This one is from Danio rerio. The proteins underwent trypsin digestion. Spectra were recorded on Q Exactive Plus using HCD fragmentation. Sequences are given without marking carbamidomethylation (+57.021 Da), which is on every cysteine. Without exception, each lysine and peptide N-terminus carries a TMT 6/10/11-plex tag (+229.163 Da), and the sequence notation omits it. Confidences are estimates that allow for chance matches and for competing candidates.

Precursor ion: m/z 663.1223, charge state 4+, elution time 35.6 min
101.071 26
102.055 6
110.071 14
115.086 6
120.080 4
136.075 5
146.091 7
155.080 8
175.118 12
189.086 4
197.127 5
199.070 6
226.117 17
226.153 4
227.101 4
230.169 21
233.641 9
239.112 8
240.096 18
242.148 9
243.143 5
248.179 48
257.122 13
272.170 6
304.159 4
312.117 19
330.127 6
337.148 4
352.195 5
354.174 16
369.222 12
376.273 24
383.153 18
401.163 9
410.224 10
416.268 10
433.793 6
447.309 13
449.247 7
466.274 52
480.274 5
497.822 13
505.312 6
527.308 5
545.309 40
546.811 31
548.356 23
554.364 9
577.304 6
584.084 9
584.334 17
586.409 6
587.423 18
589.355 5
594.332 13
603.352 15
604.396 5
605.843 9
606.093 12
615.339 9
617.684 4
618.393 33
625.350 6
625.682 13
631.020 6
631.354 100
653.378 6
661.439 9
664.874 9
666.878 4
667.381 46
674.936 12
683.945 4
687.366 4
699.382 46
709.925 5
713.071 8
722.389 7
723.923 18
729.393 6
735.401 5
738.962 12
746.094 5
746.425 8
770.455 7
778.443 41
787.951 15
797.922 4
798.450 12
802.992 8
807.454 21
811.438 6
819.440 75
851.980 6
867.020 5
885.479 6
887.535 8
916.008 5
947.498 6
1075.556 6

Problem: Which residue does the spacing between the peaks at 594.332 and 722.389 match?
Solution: Gap: 128.057 | Match: glutamine (Q) | Residue mass: 128.059

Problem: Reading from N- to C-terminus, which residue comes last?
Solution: It is arginine (R).

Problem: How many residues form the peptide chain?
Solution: The peptide is 18 residues long.

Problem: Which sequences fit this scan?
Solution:
* KPS(ph)LQLQLQQQPQQPPPR [very high, 99%]

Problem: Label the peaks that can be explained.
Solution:
101.071: imm Q
175.118: y1
230.169: intact tag
233.641: y4(2+)
272.170: y2
352.195: y3-NH3
354.174: int. QQP
369.222: y3
410.224: y7(2+)
433.793: b4-H3PO4(2+)
449.247: y4-NH3
466.274: y4
497.822: b5-H3PO4(2+)
546.811: b5(2+)
554.364: b6-H3PO4(2+)
577.304: y5-NH3
587.423: b1
594.332: y5
603.352: b6(2+)
618.393: b7-H3PO4(2+)
667.381: b7(2+)
674.936: b8-H3PO4(2+)
722.389: y6
723.923: b8(2+)
738.962: b9-H3PO4(2+)
787.951: b9(2+)
802.992: b10-H3PO4(2+)
819.440: y7
851.980: b10(2+)
867.020: b11-H3PO4(2+)
916.008: b11(2+)
947.498: y8
1075.556: y9

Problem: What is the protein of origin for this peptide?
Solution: Unconventional myosin-XVIIIa isoform X14 (myo18ab, A0AB32T3Q9), residues 184 to 201.

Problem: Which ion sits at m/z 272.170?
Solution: m/z 272.170, ion y2, the last 2 residues (PR), charge 1+.

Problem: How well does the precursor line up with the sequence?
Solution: Computed m/z 663.1215, giving +1.2 ppm error.

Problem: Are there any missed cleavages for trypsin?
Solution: Zero missed sites.